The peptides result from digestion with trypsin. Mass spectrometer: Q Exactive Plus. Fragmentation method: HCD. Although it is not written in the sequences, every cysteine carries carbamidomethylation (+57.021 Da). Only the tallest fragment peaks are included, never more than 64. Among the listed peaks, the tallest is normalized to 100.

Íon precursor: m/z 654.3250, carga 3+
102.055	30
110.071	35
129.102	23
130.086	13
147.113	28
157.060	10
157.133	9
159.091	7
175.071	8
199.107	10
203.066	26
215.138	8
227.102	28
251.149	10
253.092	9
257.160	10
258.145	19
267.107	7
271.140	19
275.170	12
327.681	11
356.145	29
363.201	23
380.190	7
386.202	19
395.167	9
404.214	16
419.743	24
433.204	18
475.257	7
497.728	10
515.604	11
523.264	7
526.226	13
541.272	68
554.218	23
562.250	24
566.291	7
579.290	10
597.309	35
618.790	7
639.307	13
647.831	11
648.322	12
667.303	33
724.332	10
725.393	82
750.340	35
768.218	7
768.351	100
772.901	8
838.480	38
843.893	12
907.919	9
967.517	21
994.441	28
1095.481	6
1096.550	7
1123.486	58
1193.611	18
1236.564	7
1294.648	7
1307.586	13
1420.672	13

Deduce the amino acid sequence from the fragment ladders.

Since the precursor at m/z 654.3250 has charge 3+, its neutral mass is 1959.953 Da.

The y series goes from the C-terminus, and its starting value is water plus a proton (19.018):
y1 147.113: +128.095 = K
y2 275.170: +128.057 = Q
y3 404.214: +129.044 = E
y4 541.272: +137.058 = H
y6 725.393: +184.121 = a mass that would fit A + L/I
y7 838.480: +113.087 = L/I
y8 967.517: +129.037 = E
y9 1096.550: +129.033 = E
y10 1193.611: +97.061 = P
y11 1294.648: +101.037 = T
The gap from the last y ion to the whole peptide (MH+) is 666.31, which corresponds to a gap of unknown composition

b ladder as read from the N-terminus, with a proton (1.007) as the base:
b2 203.066: +202.059 = a mass that would fit A + M, or D + S
b? 554.218: +351.152 = a gap of unknown composition
b? 667.303: +113.085 = L/I
b? 768.351: +101.048 = T
b? 994.441: +226.090 = a mass that would fit E + P
b? 1123.486: +129.045 = E
b? 1236.564: +113.078 = L/I
b? 1307.586: +71.022 = A
b? 1420.672: +113.086 = L/I

The steps fix [202.059 Da][351.152 Da]LTPEELALHEQK, where a mass stands for residues that they leave open. L = Leu or Ile.

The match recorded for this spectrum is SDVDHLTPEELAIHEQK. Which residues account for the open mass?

The gap of 202.059 is SD, calculated 202.059.
The gap of 351.152 is VDH, calculated 351.154.
The whole peptide comes to 1959.954 Da, against 1959.953 measured.

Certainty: 0.99
Ions assigned: 147.113 (y1), 275.170 (y2), 404.214 (y3), 541.272 (y4), 271.140 (y4^2), 327.681 (y5^2), 725.393 (y6), 363.201 (y6^2), 838.480 (y7), 419.743 (y7^2), 967.517 (y8), 1096.550 (y9), 1193.611 (y10), 597.309 (y10^2), 1294.648 (y11), 647.831 (y11^2), 772.901 (y13^2), 203.066 (b2), 554.218 (b5), 667.303 (b6), 768.351 (b7), 433.204 (b8^2), 994.441 (b9), 497.728 (b9^2), 1123.486 (b10), 562.250 (b10^2), 1236.564 (b11), 618.790 (b11^2), 1307.586 (b12), 1420.672 (b13), 843.893 (b15^2), 907.919 (b16^2), 129.102 (y1-18), 130.086 (y1-17), 257.160 (y2-18), 258.145 (y2-17), 386.202 (y3-18), 523.264 (y4-18), 475.257 (y8-18^2), 750.340 (b7-18), 175.071 (a2), 526.226 (a5), 639.307 (a6), 648.322 (precursor-18^3), 199.107 (internal-TP), 215.138 (internal-LT), 227.102 (internal-PE), 251.149 (internal-HL), 253.092 (internal-DH), 267.107 (internal-HE), 356.145 (internal-PEE), 380.190 (internal-IHE), 395.167 (internal-HEQ), 102.055 (E immonium), 110.071 (H immonium)